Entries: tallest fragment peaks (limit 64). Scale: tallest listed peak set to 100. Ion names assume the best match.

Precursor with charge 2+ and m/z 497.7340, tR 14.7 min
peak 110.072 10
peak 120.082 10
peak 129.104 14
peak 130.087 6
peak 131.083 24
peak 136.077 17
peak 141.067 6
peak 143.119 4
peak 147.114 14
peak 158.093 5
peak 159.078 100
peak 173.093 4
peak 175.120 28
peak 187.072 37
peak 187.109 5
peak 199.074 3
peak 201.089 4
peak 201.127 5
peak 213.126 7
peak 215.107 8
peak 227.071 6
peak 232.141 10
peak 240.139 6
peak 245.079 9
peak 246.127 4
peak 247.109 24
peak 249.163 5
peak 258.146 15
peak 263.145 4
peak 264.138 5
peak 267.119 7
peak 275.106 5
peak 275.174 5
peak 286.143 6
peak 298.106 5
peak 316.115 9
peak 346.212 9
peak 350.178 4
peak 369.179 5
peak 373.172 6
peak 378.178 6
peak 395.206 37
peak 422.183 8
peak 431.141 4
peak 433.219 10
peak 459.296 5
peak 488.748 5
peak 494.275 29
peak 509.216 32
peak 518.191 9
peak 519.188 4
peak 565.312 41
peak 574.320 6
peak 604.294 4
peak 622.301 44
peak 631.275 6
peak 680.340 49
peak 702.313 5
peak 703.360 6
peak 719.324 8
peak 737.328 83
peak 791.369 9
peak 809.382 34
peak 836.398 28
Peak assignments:
159.078: b2
737.328: y6
622.301: y5
509.216: y4
175.120: y1
836.398: y7
131.083: a2
258.146: b3
719.324: y6-18
422.183: y3
286.143: int AVD
373.172: b4
141.067: b2-18
158.093: y1-17
604.294: y5-18
Peptide call: SAVDLSC(+57.02)SR - firm, 99%
PTMs: carbamidomethylation on C7; Elemental formula: C38H67N13O16S; Calculated mass: 993.4549 Da; Intensity explained: 43%; Bonds covered: 6 of 8; Species: Homo sapiens; Observed mass: 993.453 Da

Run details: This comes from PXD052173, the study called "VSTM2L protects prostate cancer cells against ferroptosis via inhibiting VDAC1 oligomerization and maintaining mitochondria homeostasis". The sample was obtained from Homo sapiens. Sample conditions: strain: LNCaP; material: cells; health: prostate cancer; genotype: overexpression of Flag-VDAC1; treatment: anti-Flag pull-down of VDAC1; extract: anti-Flag immunoprecipitate, gel bands. The proteins underwent trypsin digestion. Instrument = Q Exactive HF; fragmentation = HCD.